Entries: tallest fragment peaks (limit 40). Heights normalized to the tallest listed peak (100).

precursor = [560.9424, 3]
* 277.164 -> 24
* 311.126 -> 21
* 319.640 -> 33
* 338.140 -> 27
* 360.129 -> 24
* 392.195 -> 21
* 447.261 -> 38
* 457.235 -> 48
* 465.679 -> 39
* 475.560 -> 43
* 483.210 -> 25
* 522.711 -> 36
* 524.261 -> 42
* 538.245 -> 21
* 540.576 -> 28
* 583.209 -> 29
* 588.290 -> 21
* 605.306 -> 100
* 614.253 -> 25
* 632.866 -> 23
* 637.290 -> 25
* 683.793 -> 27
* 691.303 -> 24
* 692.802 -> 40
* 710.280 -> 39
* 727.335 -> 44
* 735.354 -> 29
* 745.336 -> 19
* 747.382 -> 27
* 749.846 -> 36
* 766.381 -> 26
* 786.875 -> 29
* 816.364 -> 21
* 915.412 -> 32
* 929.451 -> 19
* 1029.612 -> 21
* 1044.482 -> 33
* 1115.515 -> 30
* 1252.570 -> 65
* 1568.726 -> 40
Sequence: LALMHAEYFMNNVK
Confidence in the match: good
Modifications: none | Monoisotopic mass: 1679.8164 Da | Precursor error: -6.5 ppm | From protein: Kelch-like protein 10 (Klhl10, Q9D5V2) | Residues: 231-244 | Species: Mus musculus | Observed mass: 1679.805 Da
Annotated peaks:
* 277.164 -> 24 (unknown)
* 311.126 -> 21 (unknown)
* 319.640 -> 33 (unknown)
* 338.140 -> 27 (unknown)
* 360.129 -> 24 (int. MNN)
* 392.195 -> 21 (unknown)
* 447.261 -> 38 (unknown)
* 457.235 -> 48 (y4-NH3+)
* 465.679 -> 39 (unknown)
* 475.560 -> 43 (unknown)
* 483.210 -> 25 (unknown)
* 522.711 -> 36 (unknown)
* 524.261 -> 42 (unknown)
* 538.245 -> 21 (unknown)
* 540.576 -> 28 (unknown)
* 583.209 -> 29 (unknown)
* 588.290 -> 21 (unknown)
* 605.306 -> 100 (y5+)
* 614.253 -> 25 (unknown)
* 632.866 -> 23 (unknown)
* 637.290 -> 25 (unknown)
* 683.793 -> 27 (y11-NH3++)
* 691.303 -> 24 (unknown)
* 692.802 -> 40 (unknown)
* 710.280 -> 39 (unknown)
* 727.335 -> 44 (unknown)
* 735.354 -> 29 (y6-NH3+)
* 745.336 -> 19 (unknown)
* 747.382 -> 27 (unknown)
* 749.846 -> 36 (unknown)
* 766.381 -> 26 (b7+)
* 786.875 -> 29 (unknown)
* 816.364 -> 21 (unknown)
* 915.412 -> 32 (unknown)
* 929.451 -> 19 (b8+)
* 1029.612 -> 21 (unknown)
* 1044.482 -> 33 (y8+)
* 1115.515 -> 30 (y9+)
* 1252.570 -> 65 (y10+)
* 1568.726 -> 40 (unknown)

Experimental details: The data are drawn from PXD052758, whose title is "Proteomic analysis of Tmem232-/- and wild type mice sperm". Organism of origin: Mus musculus. Experimental condition: material: sperm from caudal epididymis; time: 8 weeks old; multiplexed genotypes: Tmem232 knockout and wild type. The peptides result from digestion with trypsin. Which instrument? timsTOF Pro. Fragment m/z values are singly charged equivalents where a charge could be assigned, and as recorded otherwise.